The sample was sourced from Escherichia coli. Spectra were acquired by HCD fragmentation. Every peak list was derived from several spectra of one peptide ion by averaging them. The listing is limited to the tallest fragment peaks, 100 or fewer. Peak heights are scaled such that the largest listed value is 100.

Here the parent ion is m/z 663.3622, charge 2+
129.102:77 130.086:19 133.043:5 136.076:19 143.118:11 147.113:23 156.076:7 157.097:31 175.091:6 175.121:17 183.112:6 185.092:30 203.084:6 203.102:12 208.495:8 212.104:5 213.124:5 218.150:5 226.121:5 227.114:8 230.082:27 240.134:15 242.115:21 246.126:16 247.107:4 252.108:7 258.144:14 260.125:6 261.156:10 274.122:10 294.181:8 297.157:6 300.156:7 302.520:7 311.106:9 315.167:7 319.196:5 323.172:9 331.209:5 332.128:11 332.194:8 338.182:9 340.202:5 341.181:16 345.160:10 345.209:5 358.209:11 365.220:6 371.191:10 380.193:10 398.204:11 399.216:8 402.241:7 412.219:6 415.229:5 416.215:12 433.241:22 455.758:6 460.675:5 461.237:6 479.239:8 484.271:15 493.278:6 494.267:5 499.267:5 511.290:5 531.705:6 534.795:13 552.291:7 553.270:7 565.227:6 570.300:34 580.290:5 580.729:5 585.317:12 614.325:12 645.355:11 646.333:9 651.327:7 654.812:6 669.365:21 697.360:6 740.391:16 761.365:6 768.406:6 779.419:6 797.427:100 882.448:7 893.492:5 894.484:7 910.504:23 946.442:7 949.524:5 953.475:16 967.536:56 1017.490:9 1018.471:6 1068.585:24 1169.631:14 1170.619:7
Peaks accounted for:
y8	797.43
a2	129.10
y10	967.54
y5	570.30
b2	157.10
int(TT-H2O)	185.09
y11	1068.59
y9	910.50
y1	147.11
y4	433.24
y6	669.37
int(TTG-H2O)	242.12
y1-NH3	130.09
b4-H2O	341.18
b3-H2O	240.13
y10^2	484.27
y12	1169.63
b3	258.14
y11^2	534.80
b5	416.22
y12^2	585.32
int(TT)	203.10
b5-H2O	398.20
y8^2	399.22
y5-H2O	552.29
int(HN)	252.11
y12 13C	1170.62
y5-NH3	553.27
int(TTG)	260.13
y9^2	455.76
y8-H2O	779.42
y2	218.15
y4-H2O	415.23
y10-H2O	949.52
y3	319.20
b6-H2O	511.29
b10	893.49
Candidate: GVTTGIGAVHNTAK
Assignment confidence: 0.99
Modified residues: none; Chemical formula: C56H96N18O19; Monoisotopic mass: 1324.7099 Da; Explained intensity: 57%; Cleavages seen: 11 of 13; Order not fixed by the main ion series: G1-V2, G7-A8